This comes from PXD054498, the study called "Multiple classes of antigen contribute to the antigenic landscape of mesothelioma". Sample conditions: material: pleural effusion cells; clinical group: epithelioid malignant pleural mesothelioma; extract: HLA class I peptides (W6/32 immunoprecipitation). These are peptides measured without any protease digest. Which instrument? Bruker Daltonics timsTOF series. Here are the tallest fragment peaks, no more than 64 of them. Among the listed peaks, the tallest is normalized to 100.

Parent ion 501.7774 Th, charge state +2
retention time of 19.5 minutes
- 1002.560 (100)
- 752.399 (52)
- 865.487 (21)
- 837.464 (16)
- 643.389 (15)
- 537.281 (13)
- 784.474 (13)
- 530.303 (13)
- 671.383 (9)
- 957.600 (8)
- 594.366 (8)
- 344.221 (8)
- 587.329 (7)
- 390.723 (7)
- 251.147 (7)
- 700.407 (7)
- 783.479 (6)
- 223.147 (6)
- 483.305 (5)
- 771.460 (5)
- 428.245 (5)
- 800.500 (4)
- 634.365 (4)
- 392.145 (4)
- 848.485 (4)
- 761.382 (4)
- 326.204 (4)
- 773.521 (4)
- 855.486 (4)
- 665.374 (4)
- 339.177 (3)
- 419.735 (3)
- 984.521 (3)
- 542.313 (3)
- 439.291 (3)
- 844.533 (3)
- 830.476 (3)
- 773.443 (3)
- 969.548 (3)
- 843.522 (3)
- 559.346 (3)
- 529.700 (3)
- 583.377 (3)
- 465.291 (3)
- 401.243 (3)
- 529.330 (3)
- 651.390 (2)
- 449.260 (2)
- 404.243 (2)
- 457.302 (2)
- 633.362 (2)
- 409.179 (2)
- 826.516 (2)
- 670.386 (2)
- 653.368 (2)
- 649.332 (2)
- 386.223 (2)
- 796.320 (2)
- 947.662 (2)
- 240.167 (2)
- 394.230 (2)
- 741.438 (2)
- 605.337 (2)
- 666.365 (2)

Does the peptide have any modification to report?
No modification to report.

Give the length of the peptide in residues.
The peptide is 8 residues long.

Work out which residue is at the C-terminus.
Phenylalanine, written F.

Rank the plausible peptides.
HISKKWGF
Est. probability: 0.99
Next best: none close

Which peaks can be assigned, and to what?
223.147: a2, 251.147: b2, 344.221: internal SKK, 390.723: b6^2, 409.179: y3, 457.302: internal ISKK, 530.303: internal SKKW, 537.281: y4, 594.366: b5, 665.374: y5, 752.399: y6, 837.464: b7, 865.487: y7

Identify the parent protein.
Ribosomal protein uL16-like (RPL10L, Q96L21), residues 166 to 173 (not unique: other genes encoding it, 1).

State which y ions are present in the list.
y3, y4, y5, y6 and y7.

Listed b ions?
b2, b5, b6 and b7.

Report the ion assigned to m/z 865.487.
m/z 865.487 is due to y7, that is, the last 7 residues (ISKKWGF), charge 1+.